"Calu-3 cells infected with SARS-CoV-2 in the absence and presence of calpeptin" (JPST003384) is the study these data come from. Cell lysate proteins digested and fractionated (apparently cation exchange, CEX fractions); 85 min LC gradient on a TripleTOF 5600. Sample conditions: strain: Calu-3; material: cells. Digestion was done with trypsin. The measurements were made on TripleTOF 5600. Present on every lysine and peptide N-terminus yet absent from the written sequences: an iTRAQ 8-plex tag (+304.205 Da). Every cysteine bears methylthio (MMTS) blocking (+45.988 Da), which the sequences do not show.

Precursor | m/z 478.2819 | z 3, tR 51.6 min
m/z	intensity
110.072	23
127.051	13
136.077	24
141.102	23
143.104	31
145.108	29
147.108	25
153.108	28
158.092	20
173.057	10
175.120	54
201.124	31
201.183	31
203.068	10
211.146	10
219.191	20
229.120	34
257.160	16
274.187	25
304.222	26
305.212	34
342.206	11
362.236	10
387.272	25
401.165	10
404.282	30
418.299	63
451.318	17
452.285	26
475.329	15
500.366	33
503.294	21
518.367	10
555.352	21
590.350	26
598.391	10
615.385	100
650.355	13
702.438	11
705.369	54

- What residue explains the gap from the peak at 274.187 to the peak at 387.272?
  With a residue mass of 113.084, leucine or isoleucine (L/I) matches the gap of 113.085.

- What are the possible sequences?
  LGDDIDLIVR
Match confidence: 99%

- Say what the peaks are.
    175.120 y1
  274.187 y2
  387.272 y3
  615.385 y5
  418.299 b1
  590.350 b3
  705.369 b4
  158.092 y1-17
  257.160 y2-17
  342.206 int(IDL)
  401.165 int(GDDI)
  305.212 tag ion

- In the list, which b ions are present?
  b1, b3 and b4.

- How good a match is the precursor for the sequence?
  That is an error of -0.1 ppm, since the calculated m/z is 478.2819.

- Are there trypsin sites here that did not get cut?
  None were missed.